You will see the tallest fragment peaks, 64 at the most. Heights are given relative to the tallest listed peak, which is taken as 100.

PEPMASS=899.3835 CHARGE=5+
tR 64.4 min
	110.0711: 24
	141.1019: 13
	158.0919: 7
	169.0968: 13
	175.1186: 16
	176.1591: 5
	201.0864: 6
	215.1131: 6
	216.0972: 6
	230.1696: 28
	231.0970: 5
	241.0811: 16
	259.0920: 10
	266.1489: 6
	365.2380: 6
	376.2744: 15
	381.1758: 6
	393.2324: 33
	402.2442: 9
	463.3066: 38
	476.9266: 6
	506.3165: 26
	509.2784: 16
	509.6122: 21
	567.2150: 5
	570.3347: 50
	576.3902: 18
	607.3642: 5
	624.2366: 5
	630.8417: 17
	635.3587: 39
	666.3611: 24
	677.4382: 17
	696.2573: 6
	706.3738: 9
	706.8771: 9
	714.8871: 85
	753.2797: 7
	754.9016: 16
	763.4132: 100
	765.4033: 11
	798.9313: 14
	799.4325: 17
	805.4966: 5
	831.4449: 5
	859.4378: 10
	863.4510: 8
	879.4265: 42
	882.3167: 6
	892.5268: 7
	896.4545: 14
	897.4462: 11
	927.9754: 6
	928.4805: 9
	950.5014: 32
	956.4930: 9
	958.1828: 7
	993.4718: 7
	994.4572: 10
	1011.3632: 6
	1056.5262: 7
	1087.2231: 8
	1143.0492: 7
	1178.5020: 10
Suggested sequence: [TMT6plex]-YLEEDNS[Phospho]DES[Phospho]DAEGEHGDGAEEEAPPAGPRPGPEPAGLGR (fairly high, 90%)
Calculated mass: 4491.8492 Da
Error: +7.1 ppm
Intensity explained: 75%
Backbone bonds with an ion: 17 of 39
Organism: Homo sapiens
Residues whose order the peaks leave open: E4-D5, S7-D18, G19-E21, G28-R30, P31-E34, P35-A36, G37-G39
Fragment ions: 110.07 imm H, 141.10 int AP-28, 158.09 y1-17, 169.10 int AP, 175.12 y1, 201.09 int AE, 215.11 y2-17, 230.17 intact tag, 231.10 int EE-28, 241.08 int EE-18, 259.09 int EE, 266.15 int APP, 365.24 a1, 381.18 int PGPE, 393.23 b1, 402.24 y4, 476.93 y15^3+, 506.32 b2, 509.28 y16^3+, 509.61 y16^3+ iso1, 570.33 y6, 607.36 a3, 630.84 y13^2+, 635.36 b3, 666.36 y14^2+, 706.37 y15-17^2+, 706.88 y15-17^2+ iso1, 714.89 y15^2+, 754.90 y16-17^2+, 763.41 y16^2+, 798.93 y17^2+, 799.43 y17^2+ iso1, 863.45 y18^2+, 879.43 b5, 927.98 y19^2+, 928.48 y19^2+ iso1, 950.50 y10, 993.47 b6, 1056.53 y22^2+

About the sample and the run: The analysed material came from Homo sapiens. Conditions of this sample: strain: KKU-100; material: biliary tract cancer cells; extract: IMAC phosphopeptide enrichment. Peptides were generated by digestion with trypsin. MS instrument: Q Exactive.